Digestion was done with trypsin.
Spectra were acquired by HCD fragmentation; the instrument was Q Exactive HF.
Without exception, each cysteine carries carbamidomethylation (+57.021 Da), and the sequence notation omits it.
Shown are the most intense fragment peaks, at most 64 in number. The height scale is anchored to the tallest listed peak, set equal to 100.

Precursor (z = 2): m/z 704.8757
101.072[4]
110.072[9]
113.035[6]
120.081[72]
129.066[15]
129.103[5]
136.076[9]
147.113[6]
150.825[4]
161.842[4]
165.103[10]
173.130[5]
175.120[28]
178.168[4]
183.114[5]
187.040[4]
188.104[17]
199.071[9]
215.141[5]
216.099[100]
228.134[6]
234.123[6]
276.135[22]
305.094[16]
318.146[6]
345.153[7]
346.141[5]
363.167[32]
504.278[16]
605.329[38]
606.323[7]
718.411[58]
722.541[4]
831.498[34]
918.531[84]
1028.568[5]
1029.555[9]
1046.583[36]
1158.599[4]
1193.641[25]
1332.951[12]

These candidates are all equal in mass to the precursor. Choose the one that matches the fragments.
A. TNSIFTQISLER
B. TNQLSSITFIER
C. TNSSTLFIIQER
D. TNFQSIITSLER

Pick D, TNFQSIITSLER. Matches (b and y ions) = 4 for A, 3 for B, 4 for C and 10 for D.

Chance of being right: 99%
Peaks accounted for:
- imm Q, 101.072
- imm F, 120.081
- y1, 175.120
- a2, 188.104
- b2-NH3, 199.071
- internal IT, 215.141
- b2, 216.099
- internal FQ, 276.135
- b3-H2O, 345.153
- b3-NH3, 346.141
- b3, 363.167
- y4, 504.278
- y5, 605.329
- y6, 718.411
- y7, 831.498
- y8, 918.531
- y9-H2O, 1028.568
- y9-NH3, 1029.555
- y9, 1046.583
- y10, 1193.641